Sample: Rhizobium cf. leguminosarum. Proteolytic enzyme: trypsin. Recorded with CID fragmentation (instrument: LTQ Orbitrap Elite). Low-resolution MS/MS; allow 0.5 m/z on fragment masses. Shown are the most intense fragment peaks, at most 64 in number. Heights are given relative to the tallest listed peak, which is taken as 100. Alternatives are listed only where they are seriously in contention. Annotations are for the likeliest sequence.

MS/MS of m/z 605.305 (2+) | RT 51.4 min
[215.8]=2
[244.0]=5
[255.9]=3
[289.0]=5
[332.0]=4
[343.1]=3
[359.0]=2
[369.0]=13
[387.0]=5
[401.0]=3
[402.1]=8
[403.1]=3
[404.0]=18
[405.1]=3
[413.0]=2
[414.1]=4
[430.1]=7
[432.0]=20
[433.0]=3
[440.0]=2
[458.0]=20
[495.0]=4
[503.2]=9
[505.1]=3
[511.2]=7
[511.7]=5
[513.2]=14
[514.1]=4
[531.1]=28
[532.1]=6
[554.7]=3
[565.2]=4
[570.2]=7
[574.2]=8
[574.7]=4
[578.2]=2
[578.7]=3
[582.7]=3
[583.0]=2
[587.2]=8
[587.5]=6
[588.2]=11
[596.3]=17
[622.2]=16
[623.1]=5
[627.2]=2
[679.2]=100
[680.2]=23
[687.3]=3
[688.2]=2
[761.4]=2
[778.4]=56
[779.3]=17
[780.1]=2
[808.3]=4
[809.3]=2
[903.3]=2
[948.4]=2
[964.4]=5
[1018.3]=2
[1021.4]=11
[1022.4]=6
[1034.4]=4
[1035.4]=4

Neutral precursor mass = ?
A neutral mass of 1208.595 Da follows from (m/z − 1.00728) × 2.

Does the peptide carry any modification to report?
No, none to report.

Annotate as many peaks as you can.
[(289.0, "y2"), (402.1, "y3"), (565.2, "y4"), (622.2, "y5"), (679.2, "y6"), (778.4, "y7"), (964.4, "y8"), (1021.4, "y9"), (511.2, "y9^2"), (554.7, "y10^2"), (432.0, "b4"), (531.1, "b5"), (588.2, "b6"), (808.3, "b8"), (1035.4, "b10"), (761.4, "y7-NH3"), (414.1, "b4-H2O"), (513.2, "b5-H2O"), (570.2, "b6-H2O"), (627.2, "b7-H2O"), (903.3, "b9-H2O"), (1018.3, "b10-NH3"), (404.0, "a4"), (503.2, "a5"), (596.3, "precursor-H2O^2"), (403.1, "y3 M+1"), (433.0, "b4 M+1"), (514.1, "b5-H2O M+1"), (532.1, "b5 M+1"), (623.1, "y5 M+1"), (680.2, "y6 M+1"), (779.3, "y7 M+1"), (809.3, "b8 M+1"), (1022.4, "y9 M+1")]

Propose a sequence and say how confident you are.
1. TSGWVGGYLNR, probability 99%

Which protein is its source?
ABC transporter substrate-binding protein (A4U53_28070, A0A179BIV3, Rhizobium leguminosarum), residues 339 to 349 (other genes whose proteins hold it: 19).

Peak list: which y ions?
y2, y3, y4, y5, y6, y7, y8, y9 and y10.